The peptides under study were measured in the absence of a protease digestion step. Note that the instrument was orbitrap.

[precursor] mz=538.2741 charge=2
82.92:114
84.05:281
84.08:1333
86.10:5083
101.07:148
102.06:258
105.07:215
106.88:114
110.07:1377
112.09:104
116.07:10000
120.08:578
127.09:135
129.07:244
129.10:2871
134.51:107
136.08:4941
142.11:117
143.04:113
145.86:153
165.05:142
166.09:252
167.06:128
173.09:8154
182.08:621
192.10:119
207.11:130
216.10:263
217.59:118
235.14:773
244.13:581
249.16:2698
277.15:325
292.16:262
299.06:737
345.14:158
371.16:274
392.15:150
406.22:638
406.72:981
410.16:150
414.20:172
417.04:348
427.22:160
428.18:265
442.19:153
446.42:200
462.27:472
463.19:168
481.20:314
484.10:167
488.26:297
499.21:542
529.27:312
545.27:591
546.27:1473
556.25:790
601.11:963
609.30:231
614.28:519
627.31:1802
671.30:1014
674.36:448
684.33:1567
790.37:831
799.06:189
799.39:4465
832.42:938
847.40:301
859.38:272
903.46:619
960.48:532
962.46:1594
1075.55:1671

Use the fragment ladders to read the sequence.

The uncharged mass of the precursor at m/z 538.2741 (2+) is 1074.534 Da.

Take water plus a proton (19.018) as the start and read the y series from the C-terminus:
y1 116.07: +97.05 = P
y2 173.09: +57.02 = G
y3 244.13: +71.04 = A
y ion 614.28: +370.15 = an unread stretch
y ion 671.30: +57.02 = G
y ion 799.39: +128.09 = K
y ion 962.46: +163.07 = Y
What remains between the final y ion and the whole peptide (MH+)? 113.08 = L/I

b series, read from the N-terminus, starting from a proton (1.007):
b2 277.15: +276.14 = a mass that would fit L/I + Y
b4 462.27: +185.12 = a mass that would fit G + K
b ion 832.42: +370.15 = an unread stretch
b ion 903.46: +71.04 = A
b ion 960.48: +57.02 = G
Subtracting water and the last b ion from MH+: 97.05 = P

Putting the steps together: LYKG<gap 370.15>AGP. This is not a full sequence. Mass does not tell L from I, so L stands for either.

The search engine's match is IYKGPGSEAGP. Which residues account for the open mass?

PGSE accounts for the 370.15 gap (calc. 370.149).
Total: 1074.535 Da calculated, 1074.534 Da from the precursor.

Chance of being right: 0.99
Peak annotations: y1 116.07, y2 173.09, y3 244.13, y7 614.28, y8 671.30, y9 799.39, y10 962.46, b2 277.15, b4 462.27, b8 832.42, b9 903.46, b10 960.48, y5-H2O 442.19, y6-H2O 499.21, a2 249.16, precursor-H2O^2 529.27, int(AG-CO) 101.07, int(AG) 129.07, int(YK) 292.16, int(PGSE) 371.16, imm(E-H2O) 84.05, imm(K-NH3) 84.08, imm(L/I) 86.10, imm(E) 102.06, imm(Y) 136.08